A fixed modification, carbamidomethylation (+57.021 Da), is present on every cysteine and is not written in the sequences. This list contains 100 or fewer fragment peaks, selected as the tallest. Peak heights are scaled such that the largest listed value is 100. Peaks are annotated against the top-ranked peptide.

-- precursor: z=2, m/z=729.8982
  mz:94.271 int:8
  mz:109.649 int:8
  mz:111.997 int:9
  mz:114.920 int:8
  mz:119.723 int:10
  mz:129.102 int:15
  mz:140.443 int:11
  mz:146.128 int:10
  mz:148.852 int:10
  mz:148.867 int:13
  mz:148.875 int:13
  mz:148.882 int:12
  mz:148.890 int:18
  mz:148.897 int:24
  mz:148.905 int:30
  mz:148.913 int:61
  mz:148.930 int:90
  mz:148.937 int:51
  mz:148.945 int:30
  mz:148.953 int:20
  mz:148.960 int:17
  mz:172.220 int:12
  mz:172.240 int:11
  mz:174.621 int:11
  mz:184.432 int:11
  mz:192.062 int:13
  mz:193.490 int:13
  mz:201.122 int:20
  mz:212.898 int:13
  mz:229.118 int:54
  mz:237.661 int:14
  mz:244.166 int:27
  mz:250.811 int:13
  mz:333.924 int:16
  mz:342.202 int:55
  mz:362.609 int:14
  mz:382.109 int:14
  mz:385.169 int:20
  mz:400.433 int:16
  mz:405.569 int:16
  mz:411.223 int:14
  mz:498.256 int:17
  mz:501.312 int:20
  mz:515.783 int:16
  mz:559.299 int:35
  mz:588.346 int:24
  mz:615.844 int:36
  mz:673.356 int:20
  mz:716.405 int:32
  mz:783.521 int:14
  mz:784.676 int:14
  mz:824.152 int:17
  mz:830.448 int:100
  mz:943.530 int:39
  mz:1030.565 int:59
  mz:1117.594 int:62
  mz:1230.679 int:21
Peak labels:
129.102  y1-H2O+
201.122  a2+
229.118  b2+
244.166  y2+
342.202  b3+
411.223  b4-H2O+
498.256  b5-H2O+
501.312  y4+
515.783  y9++
559.299  y10++
588.346  y5+
615.844  y11++
673.356  y12++
716.405  y6+
830.448  y7+
943.530  y8+
1030.565  y9+
1117.594  y10+
1230.679  y11+
Likeliest peptide: IDLSSINQSTRPK 99%
Modified residues: none; Matched intensity: 49%; Cleavages seen: 10 of 12; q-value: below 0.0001; Source protein: Translation initiation factor IF-2 (infB, A0A2D3LIT6); Location: 241-253; Order not shown by the fragments: T10-R11, P12-K13

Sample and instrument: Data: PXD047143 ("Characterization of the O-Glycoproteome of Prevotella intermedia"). Sampled organism(s): Prevotella intermedia ATCC 25611 = DSM 20706. Conditions of this sample: strain: ATCC 25611. Digestion: trypsin. The experiment used Orbitrap Fusion Lumos as its mass spectrometer.